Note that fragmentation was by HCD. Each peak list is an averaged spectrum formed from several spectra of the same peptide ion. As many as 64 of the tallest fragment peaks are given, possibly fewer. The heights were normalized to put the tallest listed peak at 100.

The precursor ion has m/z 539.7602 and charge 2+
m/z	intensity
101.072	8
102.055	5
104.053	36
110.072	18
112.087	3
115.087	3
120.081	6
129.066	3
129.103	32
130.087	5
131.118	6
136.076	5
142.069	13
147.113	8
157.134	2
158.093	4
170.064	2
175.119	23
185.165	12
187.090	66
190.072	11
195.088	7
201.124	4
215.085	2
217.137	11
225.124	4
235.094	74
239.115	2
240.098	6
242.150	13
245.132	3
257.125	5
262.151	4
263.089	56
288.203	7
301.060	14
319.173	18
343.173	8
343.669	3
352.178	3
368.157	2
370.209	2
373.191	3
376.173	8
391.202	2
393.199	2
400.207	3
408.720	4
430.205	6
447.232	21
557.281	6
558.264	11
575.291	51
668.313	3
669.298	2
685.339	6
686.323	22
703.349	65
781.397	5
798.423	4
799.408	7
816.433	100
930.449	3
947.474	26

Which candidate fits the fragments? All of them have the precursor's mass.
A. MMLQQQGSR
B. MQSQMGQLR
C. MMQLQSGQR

Option A.

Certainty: 99%
Fragment ions:
mz,ion
816.433,y7
235.094,a2
703.349,y6
263.089,b2
575.291,y5
104.053,imm M
947.474,y8
175.119,y1
686.323,y6-NH3
447.232,y4
319.173,y3
242.150,internal LQ
558.264,y5-NH3
217.137,internal ML-CO
376.173,b3
343.173,y6-H2O(2+)
101.072,imm Q
799.408,y7-NH3
685.339,y6-H2O
430.205,y4-NH3
557.281,y5-H2O
257.125,internal QQ
798.423,y7-H2O
158.093,y1-NH3
408.720,y7(2+)
262.151,y2
245.132,internal ML
930.449,y8-NH3
373.191,internal MLQ
112.087,imm R-NH3
400.207,y7-NH3(2+)
352.178,y6(2+)
343.669,y6-NH3(2+)
370.209,internal LQQ